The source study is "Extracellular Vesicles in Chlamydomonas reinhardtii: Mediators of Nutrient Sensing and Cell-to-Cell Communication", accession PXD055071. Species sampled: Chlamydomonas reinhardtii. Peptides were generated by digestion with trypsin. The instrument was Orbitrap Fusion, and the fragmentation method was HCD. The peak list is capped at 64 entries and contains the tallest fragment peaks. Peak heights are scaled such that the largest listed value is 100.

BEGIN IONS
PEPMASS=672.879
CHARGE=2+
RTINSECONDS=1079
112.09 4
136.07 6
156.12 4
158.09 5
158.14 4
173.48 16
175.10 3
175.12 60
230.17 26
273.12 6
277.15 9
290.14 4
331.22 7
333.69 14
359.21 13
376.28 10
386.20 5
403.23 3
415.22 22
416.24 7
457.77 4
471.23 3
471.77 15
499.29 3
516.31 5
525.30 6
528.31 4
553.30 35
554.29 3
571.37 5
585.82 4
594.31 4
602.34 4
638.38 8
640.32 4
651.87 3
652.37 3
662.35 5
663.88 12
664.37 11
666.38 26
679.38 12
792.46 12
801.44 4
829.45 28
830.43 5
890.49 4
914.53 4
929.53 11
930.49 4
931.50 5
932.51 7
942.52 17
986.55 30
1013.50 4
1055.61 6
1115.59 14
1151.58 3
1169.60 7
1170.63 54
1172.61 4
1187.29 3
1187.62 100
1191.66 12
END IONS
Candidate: (+229.16)-EGHIYLLDR, 99%
Monoisotopic mass: 1343.7400 Da
Bonds covered: 8 of 8
Protein: Uncharacterized protein (CHLRE_13g576400v5, A8HT91)
Location: 134-142
Protein's organism: Chlamydomonas reinhardtii
Assigned peaks: 175.12 y(1)+, 1170.63 b(8)+, 553.30 b(3)+, 986.55 y(8)+, 829.45 b(5)+, 666.38 b(4)+, 230.17 tag ion, 415.22 b(5)++, 942.52 b(6)+, 471.77 b(6)++, 333.69 b(4)++, 359.21 b(1)+, 663.88 p-H2O++, 792.46 y(6)+, 679.38 y(5)+, 664.37 p-NH3++, 929.53 y(7)+, 331.22 a(1)+, 416.24 b(2)+, 1055.61 b(7)+, 525.30 a(3)+, 273.12 y(2)-NH3+, 136.07 imm. Y, 516.31 y(4)+, 386.20 y(3)-NH3+, 158.09 y(1)-NH3+, 662.35 y(5)-NH3+, 528.31 b(7)++, 801.44 a(5)+, 290.14 y(2)+, 914.53 a(6)+, 112.09 imm. R-NH3, 585.82 b(8)++, 499.29 y(4)-NH3+, 403.23 y(3)+, 471.23 int. GHIY